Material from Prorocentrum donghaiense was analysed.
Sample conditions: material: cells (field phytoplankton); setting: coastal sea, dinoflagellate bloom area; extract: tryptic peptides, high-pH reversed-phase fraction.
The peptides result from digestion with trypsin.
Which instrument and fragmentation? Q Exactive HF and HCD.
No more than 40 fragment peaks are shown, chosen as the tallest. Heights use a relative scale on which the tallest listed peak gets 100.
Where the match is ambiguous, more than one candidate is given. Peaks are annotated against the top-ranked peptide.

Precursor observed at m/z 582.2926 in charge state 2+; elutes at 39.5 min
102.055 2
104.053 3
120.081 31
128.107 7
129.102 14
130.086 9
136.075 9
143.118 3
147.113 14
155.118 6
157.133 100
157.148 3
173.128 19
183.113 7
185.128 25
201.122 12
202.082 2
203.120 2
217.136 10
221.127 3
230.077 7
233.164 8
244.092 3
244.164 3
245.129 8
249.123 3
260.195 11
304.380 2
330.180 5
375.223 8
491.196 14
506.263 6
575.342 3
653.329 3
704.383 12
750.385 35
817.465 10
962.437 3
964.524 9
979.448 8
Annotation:
147.113  y1+
260.195  y2+
375.223  y3+
506.263  y4+
653.329  y5+
750.385  y6+
979.448  y8+
185.128  b2+
129.102  y1-H2O+
130.086  y1-NH3+
962.437  y8-NH3+
157.133  a2+
202.082  internal-ND-CO
230.077  internal-ND
245.129  internal-PF
491.196  internal-DPFM
104.053  imm. M
120.081  imm. F
Possible peptides:
1. AINDPFMDLK [0.99]
PTMs: none
Formula: C52H82N12O16S
Theoretical neutral mass: 1162.5692 Da
Error: +1.2 ppm
Matched intensity: 68%
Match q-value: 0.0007
Precursor neutral mass: 1162.571 Da
Residues whose order the peaks leave open: A1-I2, N3-D4